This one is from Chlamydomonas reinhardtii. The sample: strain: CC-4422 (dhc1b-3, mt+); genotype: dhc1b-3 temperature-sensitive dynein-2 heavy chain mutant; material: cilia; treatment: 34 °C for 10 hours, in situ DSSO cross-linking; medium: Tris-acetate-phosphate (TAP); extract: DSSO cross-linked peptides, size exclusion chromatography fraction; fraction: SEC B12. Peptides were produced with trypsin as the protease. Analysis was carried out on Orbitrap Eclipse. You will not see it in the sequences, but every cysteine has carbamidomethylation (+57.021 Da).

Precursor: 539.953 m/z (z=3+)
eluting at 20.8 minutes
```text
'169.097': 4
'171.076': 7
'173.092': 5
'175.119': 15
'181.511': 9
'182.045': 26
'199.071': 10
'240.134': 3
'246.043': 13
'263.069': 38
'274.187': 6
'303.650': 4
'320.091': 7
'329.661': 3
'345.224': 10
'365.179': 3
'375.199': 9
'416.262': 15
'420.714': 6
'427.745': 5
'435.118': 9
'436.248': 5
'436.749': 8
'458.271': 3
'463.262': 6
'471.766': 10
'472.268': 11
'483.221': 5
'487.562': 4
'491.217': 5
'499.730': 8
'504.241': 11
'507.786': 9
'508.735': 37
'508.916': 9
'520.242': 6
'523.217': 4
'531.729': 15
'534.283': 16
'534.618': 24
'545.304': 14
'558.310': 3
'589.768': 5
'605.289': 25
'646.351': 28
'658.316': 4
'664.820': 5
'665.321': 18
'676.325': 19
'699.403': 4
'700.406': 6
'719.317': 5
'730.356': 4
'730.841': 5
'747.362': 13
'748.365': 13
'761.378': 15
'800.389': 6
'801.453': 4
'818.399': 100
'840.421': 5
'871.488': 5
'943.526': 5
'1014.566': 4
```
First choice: KKLEEATAAATEAER
Reliability: 99%
Elemental formula: C67H116N20O26 | Bonds covered: 8 of 14 | From protein: Uncharacterized protein (CHLRE_12g542700v5, A0A2K3D6S4) | Position in protein: 834-848 | Measured neutral mass: 1616.837 Da | Order not fixed by the main ion series: K1-A6, A13-E14
Peak labels: 175.119 = y1; 375.199 = y3; 504.241 = y4; 605.289 = y5; 676.325 = y6; 747.362 = y7; 818.399 = y8; 699.403 = b6; 871.488 = b8; 436.248 = b8++; 471.766 = b9++; 658.316 = y6-H2O; 329.661 = y6-H2O++; 365.179 = y7-H2O++; 800.389 = y8-H2O; 472.268 = b9++ iso1